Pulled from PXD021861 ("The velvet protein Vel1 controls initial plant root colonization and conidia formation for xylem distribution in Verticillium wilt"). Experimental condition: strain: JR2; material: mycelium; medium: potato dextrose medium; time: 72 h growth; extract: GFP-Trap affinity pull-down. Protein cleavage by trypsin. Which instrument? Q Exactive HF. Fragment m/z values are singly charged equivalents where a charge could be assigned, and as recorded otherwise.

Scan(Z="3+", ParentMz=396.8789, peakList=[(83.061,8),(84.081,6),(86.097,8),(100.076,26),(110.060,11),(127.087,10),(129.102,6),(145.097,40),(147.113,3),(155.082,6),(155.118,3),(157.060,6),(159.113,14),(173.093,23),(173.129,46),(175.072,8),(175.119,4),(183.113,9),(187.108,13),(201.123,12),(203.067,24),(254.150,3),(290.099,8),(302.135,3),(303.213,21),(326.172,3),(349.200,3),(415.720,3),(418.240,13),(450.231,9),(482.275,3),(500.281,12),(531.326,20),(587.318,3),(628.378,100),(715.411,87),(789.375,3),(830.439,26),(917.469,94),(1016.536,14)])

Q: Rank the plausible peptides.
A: ATVSDSPLDRK - 99%

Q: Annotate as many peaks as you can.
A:
84.081: immonium K-NH3
86.097: immonium L/I
129.102: y1-H2O
145.097: a2
147.113: y1
155.082: b2-H2O
159.113: internal-VS-CO
173.093: b2
173.129: internal-TV-CO
175.072: internal-SD-CO
183.113: internal-TV-H2O
187.108: internal-VS
201.123: internal-TV
203.067: internal-SD
254.150: b3-H2O
290.099: internal-SDS
302.135: internal-VSD
303.213: y2
326.172: internal-PLD
349.200: y6-H2O++
415.720: y7++
418.240: y3
450.231: y8-H2O++
482.275: internal-PLDR
531.326: y4
628.378: y5
715.411: y6
830.439: y7
917.469: y8
1016.536: y9

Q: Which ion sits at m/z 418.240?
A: mz=418.240; ion=y3; description=the last 3 residues (DRK), charge 1+

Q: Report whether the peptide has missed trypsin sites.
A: Yes, 1; the enzyme did not cut after R10.